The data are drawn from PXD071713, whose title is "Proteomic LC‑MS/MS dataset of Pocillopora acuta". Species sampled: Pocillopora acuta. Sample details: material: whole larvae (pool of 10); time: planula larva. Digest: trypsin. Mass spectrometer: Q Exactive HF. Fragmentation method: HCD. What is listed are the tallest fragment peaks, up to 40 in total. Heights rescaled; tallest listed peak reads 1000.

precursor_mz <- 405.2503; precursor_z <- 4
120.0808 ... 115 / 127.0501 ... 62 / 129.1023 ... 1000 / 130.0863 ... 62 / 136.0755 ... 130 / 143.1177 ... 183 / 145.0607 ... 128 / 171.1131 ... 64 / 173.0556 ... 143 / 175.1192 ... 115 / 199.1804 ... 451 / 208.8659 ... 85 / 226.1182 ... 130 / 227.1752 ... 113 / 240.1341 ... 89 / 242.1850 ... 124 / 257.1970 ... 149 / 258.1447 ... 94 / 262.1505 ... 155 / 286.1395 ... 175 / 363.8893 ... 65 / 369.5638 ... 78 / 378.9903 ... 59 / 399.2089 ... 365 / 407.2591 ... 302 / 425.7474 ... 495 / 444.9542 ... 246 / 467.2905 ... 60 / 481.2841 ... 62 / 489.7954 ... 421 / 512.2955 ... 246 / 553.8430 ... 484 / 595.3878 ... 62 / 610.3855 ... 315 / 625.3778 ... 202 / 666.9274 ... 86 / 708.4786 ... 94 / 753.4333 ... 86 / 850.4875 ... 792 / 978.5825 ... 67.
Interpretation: DGLIIKKPQIIHSR
Chance of being right: 0.99
PTMs: none | Calculated monoisotopic mass: 1616.9726 Da | Error: -0.3 ppm | Intensity explained: 77% | Order not shown by the fragments: D1-G2, I4-K6
Marked peaks: 175.1192 -> y1+, 262.1505 -> y2+, 399.2089 -> y3+, 512.2955 -> y4+, 625.3778 -> y5+, 753.4333 -> y6+, 850.4875 -> y7+, 425.7474 -> y7++, 978.5825 -> y8+, 489.7954 -> y8++, 666.9274 -> y11++, 444.9542 -> y11+++, 173.0556 -> b2+, 286.1395 -> b3+, 553.8430 -> b10++, 369.5638 -> b10+++, 610.3855 -> b11++, 407.2591 -> b11+++, 481.2841 -> y8-NH3++, 145.0607 -> a2+, 258.1447 -> a3+, 143.1177 -> GL-CO internal, 171.1131 -> GL internal, 199.1804 -> LI-CO internal, 226.1182 -> PQ internal, 227.1752 -> LI internal, 242.1850 -> IK internal, 257.1970 -> KK internal